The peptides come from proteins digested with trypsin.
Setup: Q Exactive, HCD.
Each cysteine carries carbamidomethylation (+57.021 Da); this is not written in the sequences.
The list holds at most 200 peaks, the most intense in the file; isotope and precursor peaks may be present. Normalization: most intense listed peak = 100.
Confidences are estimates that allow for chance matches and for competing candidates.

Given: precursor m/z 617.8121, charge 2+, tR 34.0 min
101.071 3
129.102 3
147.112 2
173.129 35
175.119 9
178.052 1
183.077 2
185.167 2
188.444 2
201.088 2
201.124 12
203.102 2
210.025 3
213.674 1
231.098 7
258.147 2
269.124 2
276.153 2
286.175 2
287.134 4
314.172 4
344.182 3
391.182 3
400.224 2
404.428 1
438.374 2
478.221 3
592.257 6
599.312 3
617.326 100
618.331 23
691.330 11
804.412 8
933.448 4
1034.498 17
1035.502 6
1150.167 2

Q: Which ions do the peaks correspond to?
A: 147.112 -> y1 +K, 276.153 -> y2 +E, 391.182 -> y3 +D, 478.221 -> y4 +S, 592.257 -> y5 +N, 691.330 -> y6 +V, 804.412 -> y7 +I, 933.448 -> y8 +E, 1034.498 -> y9 +T, 201.124 -> b2 +TV, 129.102 -> y1-H2O, 258.147 -> y2-H2O, 173.129 -> a2, 203.102 -> int. TE-CO, 231.098 -> int. TE, 344.182 -> int. TEI, 1035.502 -> y9+i

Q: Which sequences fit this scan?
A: TVTEIVNSDEK
Estimated probability: 99%
Lower-ranked matches: none close

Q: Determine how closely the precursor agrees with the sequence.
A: The calculated m/z equals 617.8117; accordingly, the error equals +0.6 ppm.

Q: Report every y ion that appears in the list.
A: y1, y2, y3, y4, y5, y6, y7, y8 and y9.

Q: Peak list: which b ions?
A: b2.